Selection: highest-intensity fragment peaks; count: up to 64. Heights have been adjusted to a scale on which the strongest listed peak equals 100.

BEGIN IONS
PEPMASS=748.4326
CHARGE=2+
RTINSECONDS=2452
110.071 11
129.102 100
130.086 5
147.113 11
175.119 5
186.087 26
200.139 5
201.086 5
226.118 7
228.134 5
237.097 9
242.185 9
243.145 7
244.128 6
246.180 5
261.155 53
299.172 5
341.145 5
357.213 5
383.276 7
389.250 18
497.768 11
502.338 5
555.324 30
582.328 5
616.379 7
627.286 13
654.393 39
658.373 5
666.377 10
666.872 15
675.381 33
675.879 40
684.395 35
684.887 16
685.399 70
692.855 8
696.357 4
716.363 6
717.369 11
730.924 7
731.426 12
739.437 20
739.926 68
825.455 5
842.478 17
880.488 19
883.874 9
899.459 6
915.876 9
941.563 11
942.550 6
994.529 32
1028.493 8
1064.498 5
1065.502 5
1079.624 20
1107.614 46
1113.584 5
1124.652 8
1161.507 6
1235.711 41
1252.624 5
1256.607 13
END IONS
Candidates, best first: {"ILRGDVPENLKNK": "99%"}
PTMs: none
Monoisotopic mass: 1494.8518 Da
Stretches of unproven order: I1-R3, G4-D5, P7-E8
Marked peaks:
* 129.102 = y1-H2O
* 130.086 = y1-NH3
* 147.113 = y1
* 200.139 = int(NL-CO)
* 228.134 = int(NL)
* 242.185 = int(LK)
* 243.145 = y2-H2O
* 244.128 = y2-NH3
* 261.155 = y2
* 341.145 = int(PEN)
* 383.276 = b3
* 389.250 = y3
* 497.768 = b9 2+
* 502.338 = y4
* 555.324 = b5
* 582.328 = int(PENLK)
* 616.379 = y5
* 654.393 = b6
* 666.377 = b12-H2O 2+
* 666.872 = b12-NH3 2+
* 675.381 = b12 2+
* 675.879 = b12 2+ 13C
* 739.926 = prec-NH3 2+
* 842.478 = y7
* 880.488 = b8
* 994.529 = b9
* 1079.624 = a10
* 1107.614 = b10
* 1113.584 = y10
* 1235.711 = b11

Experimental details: The sample was digested using trypsin. The measurements used Orbitrap Exploris 480 as the mass spectrometer and HCD for fragmentation.